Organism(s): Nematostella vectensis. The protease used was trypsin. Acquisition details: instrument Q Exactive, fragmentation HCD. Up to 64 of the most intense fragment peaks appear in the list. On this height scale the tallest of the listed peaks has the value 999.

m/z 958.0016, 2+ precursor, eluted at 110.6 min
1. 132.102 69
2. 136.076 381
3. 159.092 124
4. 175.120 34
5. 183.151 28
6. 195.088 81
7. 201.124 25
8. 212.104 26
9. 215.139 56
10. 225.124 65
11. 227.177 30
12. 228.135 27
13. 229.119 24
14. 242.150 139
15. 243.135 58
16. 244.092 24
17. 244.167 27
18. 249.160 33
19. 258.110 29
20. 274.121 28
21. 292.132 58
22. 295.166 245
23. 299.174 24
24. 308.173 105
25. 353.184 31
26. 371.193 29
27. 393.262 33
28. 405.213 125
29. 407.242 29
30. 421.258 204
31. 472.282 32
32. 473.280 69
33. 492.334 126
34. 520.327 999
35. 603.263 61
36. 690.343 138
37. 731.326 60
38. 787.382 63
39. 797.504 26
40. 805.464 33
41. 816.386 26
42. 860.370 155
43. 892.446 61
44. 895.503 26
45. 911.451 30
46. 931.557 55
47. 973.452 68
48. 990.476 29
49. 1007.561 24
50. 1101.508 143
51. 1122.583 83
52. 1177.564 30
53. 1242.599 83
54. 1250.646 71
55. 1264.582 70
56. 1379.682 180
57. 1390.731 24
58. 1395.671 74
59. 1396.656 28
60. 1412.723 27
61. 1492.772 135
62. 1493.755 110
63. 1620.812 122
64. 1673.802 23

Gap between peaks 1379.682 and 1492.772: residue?
Peak-to-peak difference 113.090; matches leucine or isoleucine (L/I), residue mass 113.084.

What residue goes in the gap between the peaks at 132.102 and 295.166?
The two peaks differ by 163.064; this matches tyrosine (Y), residue mass 163.063.

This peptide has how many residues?
The peptide is 17 residues long.

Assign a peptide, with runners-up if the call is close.
HGLLVPSTTTDQELQYI, probability 99%

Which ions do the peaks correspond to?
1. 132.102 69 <y1>
2. 136.076 381 <Imm-Y>
3. 159.092 124 <none>
4. 175.120 34 <none>
5. 183.151 28 <none>
6. 195.088 81 <b2>
7. 201.124 25 <none>
8. 212.104 26 <none>
9. 215.139 56 <internal EL-CO>
10. 225.124 65 <internal EL-H2O>
11. 227.177 30 <internal LL>
12. 228.135 27 <none>
13. 229.119 24 <none>
14. 242.150 139 <internal LQ>
15. 243.135 58 <internal EL>
16. 244.092 24 <internal DQ>
17. 244.167 27 <none>
18. 249.160 33 <none>
19. 258.110 29 <internal QE>
20. 274.121 28 <none>
21. 292.132 58 <internal QY>
22. 295.166 245 <y2>
23. 299.174 24 <none>
24. 308.173 105 <b3>
25. 353.184 31 <internal QEL-H2O>
26. 371.193 29 <internal QEL>
27. 393.262 33 <a4>
28. 405.213 125 <y3-H2O>
29. 407.242 29 <none>
30. 421.258 204 <b4>
31. 472.282 32 <none>
32. 473.280 69 <none>
33. 492.334 126 <a5>
34. 520.327 999 <b5>
35. 603.263 61 <internal PSTTTD>
36. 690.343 138 <b13(2+)>
37. 731.326 60 <none>
38. 787.382 63 <none>
39. 797.504 26 <none>
40. 805.464 33 <b8>
41. 816.386 26 <none>
42. 860.370 155 <none>
43. 892.446 61 <b16(2+)>
44. 895.503 26 <none>
45. 911.451 30 <none>
46. 931.557 55 <none>
47. 973.452 68 <none>
48. 990.476 29 <none>
49. 1007.561 24 <b10>
50. 1101.508 143 <none>
51. 1122.583 83 <b11>
52. 1177.564 30 <none>
53. 1242.599 83 <none>
54. 1250.646 71 <b12>
55. 1264.582 70 <none>
56. 1379.682 180 <b13>
57. 1390.731 24 <none>
58. 1395.671 74 <y12>
59. 1396.656 28 <none>
60. 1412.723 27 <none>
61. 1492.772 135 <b14>
62. 1493.755 110 <none>
63. 1620.812 122 <b15>
64. 1673.802 23 <none>

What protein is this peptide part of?
Eukaryotic translation initiation factor 6 (EIF6, A7RHF7), residues 68 to 84.

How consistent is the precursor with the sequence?
A theoretical m/z of 957.9940 puts the error at +7.9 ppm.